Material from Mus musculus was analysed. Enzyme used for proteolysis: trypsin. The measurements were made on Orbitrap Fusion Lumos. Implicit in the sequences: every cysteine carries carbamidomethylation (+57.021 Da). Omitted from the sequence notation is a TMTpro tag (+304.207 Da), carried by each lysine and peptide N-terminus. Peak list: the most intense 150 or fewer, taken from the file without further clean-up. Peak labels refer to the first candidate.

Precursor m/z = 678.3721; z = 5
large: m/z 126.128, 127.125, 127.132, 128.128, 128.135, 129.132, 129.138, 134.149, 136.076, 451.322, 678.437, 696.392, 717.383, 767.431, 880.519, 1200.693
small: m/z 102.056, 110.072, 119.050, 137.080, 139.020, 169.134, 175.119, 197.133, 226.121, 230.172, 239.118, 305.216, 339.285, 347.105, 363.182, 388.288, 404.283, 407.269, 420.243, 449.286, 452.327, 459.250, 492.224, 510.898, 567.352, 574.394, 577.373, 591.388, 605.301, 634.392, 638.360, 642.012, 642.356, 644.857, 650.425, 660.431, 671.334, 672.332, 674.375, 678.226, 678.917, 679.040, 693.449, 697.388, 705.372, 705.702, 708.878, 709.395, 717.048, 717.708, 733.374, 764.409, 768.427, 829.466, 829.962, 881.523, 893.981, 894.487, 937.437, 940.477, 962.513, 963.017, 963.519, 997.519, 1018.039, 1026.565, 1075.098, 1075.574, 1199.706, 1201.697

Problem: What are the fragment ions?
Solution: [(175.119, "y1 +R"), (459.250, "y3 +FH"), (671.334, "y5 +PD"), (644.857, "y8++ +GQK"), (708.878, "y9++ +Q"), (829.466, "y11++ +LQ"), (893.981, "y12++ +E"), (962.513, "y13++ +H"), (642.012, "y13+++"), (717.048, "y15+++ +PQ"), (404.283, "b1 +V"), (567.352, "b2 +Y"), (696.392, "b3 +E"), (767.431, "b4 +A"), (880.519, "b5 +L"), (764.409, "y10-NH3++"), (1018.039, "y14-NH3++"), (226.121, "int PQ"), (363.182, "int PQH"), (492.224, "int PQHE"), (102.056, "imm(E)"), (110.072, "imm(H)"), (136.076, "imm(Y)"), (305.216, "tag ion"), (126.128, "reporter ion"), (127.125, "reporter ion"), (127.132, "reporter ion"), (128.128, "reporter ion"), (128.135, "reporter ion"), (129.132, "reporter ion"), (129.138, "reporter ion"), (134.149, "reporter ion"), (137.080, "imm(Y) iso1"), (672.332, "y5 iso1"), (717.383, "y15+++ iso1"), (768.427, "b4 iso1"), (829.962, "y11++ iso1"), (881.523, "b5 iso1"), (894.487, "y12++ iso1"), (963.017, "y13++ iso1"), (963.519, "y13++ iso2")]

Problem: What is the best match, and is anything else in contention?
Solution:
1) VYEALYPVPQHELQQGQKPDFHR 0.99

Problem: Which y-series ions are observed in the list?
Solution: y1, y3, y5, y8, y9, y11, y12, y13 and y15.